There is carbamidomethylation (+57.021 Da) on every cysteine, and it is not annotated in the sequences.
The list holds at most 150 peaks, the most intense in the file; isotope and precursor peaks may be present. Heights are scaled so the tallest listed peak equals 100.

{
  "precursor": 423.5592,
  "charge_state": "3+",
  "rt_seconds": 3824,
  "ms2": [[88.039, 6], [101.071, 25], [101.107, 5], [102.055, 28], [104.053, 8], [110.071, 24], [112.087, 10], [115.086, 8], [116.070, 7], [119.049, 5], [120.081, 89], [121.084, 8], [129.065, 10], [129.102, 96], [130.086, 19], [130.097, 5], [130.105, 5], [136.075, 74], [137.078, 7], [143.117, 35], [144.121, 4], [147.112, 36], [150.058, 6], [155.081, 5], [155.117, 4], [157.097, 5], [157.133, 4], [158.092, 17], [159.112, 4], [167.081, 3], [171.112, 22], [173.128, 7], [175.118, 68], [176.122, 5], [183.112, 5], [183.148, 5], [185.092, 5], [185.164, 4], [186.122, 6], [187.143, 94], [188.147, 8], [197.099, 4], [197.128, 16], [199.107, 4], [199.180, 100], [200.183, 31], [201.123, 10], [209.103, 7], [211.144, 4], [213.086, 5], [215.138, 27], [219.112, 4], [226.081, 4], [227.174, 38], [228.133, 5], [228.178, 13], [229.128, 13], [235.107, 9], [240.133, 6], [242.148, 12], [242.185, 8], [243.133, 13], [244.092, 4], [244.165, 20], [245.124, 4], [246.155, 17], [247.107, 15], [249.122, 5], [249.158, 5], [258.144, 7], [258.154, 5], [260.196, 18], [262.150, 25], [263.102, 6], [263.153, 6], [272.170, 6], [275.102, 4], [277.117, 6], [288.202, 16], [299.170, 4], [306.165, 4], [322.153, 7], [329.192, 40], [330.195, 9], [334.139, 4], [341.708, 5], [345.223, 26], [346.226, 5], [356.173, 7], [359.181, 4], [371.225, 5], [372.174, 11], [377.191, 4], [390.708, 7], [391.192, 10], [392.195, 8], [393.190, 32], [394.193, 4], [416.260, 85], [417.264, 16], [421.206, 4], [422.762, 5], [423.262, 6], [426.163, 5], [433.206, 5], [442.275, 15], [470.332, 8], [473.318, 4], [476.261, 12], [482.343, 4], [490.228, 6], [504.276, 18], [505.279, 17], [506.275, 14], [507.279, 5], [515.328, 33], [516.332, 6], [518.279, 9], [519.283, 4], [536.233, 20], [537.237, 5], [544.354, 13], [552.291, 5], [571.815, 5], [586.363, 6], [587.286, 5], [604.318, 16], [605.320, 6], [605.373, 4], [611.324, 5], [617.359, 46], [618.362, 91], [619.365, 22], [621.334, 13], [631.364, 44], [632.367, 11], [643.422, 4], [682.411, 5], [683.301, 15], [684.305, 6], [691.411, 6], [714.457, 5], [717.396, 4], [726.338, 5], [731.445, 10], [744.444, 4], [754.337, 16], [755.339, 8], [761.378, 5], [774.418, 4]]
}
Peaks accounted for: 175.118 y1 +R, 246.155 y2 +A, 345.223 y3 +V, 416.260 y4 +A, 515.328 y5 +V, 586.363 y6 +A, 258.144 b2 +KE, 421.206 b3 +Y, 536.233 b4 +D, 683.301 b5 +F, 754.337 b6 +A, 158.092 y1-NH3, 229.128 y2-NH3, 240.133 b2-H2O, 101.107 a1, 726.338 a6, 242.148 int(AVA), 334.139 int(DFA), 426.163 int(YDF), 433.206 int(DFAV), 88.039 Imm-D, 102.055 Imm-E, 112.087 Imm-R-NH3, 120.081 Imm-F, 136.075 Imm-Y, 121.084 Imm-F M+1, 137.078 Imm-Y M+1, 176.122 y1 M+1, 346.226 y3 M+1, 417.264 y4 M+1, 516.332 y5 M+1, 537.237 b4 M+1, 684.305 b5 M+1, 755.339 b6 M+1
Call: KEYDFAVAVAR
Assignment confidence: 99%
Modified residues: none; Molecular formula: C58H89N15O17; Calculated mass: 1267.6561 Da; Mass error: -0.2 ppm; Matched intensity: 29%; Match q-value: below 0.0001; Organism: Sparus aurata; Observed mass: 1267.656 Da; Residues whose order the peaks leave open: K1-E2

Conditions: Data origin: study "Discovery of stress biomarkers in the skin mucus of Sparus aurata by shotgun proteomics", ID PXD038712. The sample is from Sparus aurata. Sample details: material: skin mucus; treatment: repeated net-handling. enzyme=trypsin. Source instrument: Q Exactive.